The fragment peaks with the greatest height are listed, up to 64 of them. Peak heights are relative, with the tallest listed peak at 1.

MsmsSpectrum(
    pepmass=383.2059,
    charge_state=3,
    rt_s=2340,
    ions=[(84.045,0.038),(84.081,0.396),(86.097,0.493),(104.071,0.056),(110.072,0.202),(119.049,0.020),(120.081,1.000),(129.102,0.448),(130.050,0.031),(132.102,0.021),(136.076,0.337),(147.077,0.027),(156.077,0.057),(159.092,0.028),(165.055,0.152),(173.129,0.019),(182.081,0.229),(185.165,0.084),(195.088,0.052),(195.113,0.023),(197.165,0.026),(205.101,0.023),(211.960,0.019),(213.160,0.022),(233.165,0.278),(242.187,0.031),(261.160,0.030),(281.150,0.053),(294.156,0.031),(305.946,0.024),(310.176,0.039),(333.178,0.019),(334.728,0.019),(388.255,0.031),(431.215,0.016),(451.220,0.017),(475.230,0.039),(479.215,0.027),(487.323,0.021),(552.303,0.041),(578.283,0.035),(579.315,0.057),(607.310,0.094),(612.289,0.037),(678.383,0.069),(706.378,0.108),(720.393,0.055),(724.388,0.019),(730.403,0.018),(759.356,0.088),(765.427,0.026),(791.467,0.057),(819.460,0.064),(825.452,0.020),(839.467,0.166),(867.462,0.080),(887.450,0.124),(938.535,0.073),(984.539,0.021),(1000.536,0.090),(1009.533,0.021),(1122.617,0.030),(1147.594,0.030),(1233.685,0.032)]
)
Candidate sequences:
1. FIKFHGHVY (very high)
Monoisotopic mass: 1146.5974 Da; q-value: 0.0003; From protein: Nonsense-mediated mRNA decay factor SMG7 (SMG7, Q92540); Location: 253-261; Stretches of unproven order: none
Identified fragments:
182.081	y1+
281.150	y2+
475.230	y4+
612.289	y5+
759.356	y6+
887.450	y7+
1000.536	y8+
261.160	b2+
730.403	b6+
867.462	b7+
233.165	a2+
839.467	a7+
195.088	internal-HG
242.187	internal-IK
294.156	internal-GHV
431.215	internal-HGHV
479.215	internal-FHGH
84.081	imm. K-NH3
86.097	imm. L/I
110.072	imm. H
120.081	imm. F
136.076	imm. Y

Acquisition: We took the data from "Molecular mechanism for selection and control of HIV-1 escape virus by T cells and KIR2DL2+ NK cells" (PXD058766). Species in the dataset: Homo sapiens and Human immunodeficiency virus 1. Sample details: strain: CD4.221-C*12:02; material: B lymphoblastoid cells; treatment: HIV-1 NL4-3 PolV472A infection; genotype: virus Pol V472A mutant; time: 3 days post infection; extract: HLA class I peptides (W6/32 immunoprecipitation); fraction: even fraction pool. The peptides were analyzed without enzymatic digestion. Spectra were acquired on Q Exactive HF.